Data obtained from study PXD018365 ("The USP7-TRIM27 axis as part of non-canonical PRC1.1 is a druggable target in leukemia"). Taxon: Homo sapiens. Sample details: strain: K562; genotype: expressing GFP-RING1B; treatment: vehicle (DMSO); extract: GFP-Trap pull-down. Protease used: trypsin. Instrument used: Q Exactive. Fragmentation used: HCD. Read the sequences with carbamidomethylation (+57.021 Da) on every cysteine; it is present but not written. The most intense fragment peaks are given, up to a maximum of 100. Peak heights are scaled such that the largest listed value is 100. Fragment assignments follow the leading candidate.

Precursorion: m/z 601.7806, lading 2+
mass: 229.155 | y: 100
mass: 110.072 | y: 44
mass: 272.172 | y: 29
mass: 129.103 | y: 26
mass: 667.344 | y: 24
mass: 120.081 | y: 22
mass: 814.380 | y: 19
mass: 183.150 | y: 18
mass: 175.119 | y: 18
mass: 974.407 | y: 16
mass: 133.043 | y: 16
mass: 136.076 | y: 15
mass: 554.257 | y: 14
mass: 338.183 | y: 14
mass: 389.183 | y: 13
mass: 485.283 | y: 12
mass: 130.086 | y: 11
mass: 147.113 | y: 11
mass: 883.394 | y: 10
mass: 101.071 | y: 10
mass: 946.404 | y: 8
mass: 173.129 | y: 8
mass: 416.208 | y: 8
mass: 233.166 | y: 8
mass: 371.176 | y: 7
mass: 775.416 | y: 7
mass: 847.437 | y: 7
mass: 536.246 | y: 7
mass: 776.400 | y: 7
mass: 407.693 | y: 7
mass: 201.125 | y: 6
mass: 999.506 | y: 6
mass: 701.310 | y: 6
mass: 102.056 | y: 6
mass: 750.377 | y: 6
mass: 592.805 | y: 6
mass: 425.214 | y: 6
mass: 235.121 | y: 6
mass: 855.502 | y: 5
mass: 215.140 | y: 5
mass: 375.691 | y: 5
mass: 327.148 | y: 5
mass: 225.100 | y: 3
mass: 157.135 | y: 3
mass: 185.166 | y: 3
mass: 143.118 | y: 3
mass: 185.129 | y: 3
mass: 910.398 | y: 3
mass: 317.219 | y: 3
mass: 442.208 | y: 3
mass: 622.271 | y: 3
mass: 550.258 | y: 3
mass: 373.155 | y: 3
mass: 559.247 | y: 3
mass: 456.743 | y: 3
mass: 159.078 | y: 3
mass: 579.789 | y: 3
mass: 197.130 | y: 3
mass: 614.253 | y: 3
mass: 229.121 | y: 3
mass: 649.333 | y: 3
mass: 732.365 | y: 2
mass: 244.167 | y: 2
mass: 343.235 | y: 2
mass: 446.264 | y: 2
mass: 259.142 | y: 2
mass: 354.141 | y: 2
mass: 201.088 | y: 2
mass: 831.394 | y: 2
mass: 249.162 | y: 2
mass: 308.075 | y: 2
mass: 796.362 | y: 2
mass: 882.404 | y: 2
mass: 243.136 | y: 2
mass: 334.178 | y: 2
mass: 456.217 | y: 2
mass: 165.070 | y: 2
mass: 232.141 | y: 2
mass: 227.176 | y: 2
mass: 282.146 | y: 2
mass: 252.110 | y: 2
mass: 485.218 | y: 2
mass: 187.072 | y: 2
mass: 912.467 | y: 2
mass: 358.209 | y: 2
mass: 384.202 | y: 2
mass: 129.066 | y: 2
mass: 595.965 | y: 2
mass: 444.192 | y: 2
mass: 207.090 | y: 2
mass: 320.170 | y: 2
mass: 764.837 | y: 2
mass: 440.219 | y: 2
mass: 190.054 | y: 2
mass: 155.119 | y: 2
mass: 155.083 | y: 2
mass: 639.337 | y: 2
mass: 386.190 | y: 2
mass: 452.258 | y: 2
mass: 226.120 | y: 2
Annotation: 102.056 [imm. E], 110.072 [imm. H], 133.043 [imm. C(cam)], 173.129 [a2], 201.125 [b2], 229.155 [y2], 320.170 [b3-H2O], 334.178 [b6^2], 338.183 [b3], 354.141 [HSE internal], 371.176 [y3-H2O], 389.183 [y3], 407.693 [b7^2], 425.214 [b4], 536.246 [b5-H2O], 554.257 [b5], 649.333 [b6-H2O], 667.344 [b6], 750.377 [b7-CH4SO], 796.362 [b7-H2O], 814.380 [b7], 974.407 [b8]
Top hit: SLHSELM[Oxidation]CPI
Certainty: 0.99
Elemental formula: C50H83N13O17S2
Calculated monoisotopic mass: 1201.5471 Da
Precursor mass error: -0.4 ppm
Matched intensity: 45%
Observed mass: 1201.547 Da
Specificity: one end was not made by the enzyme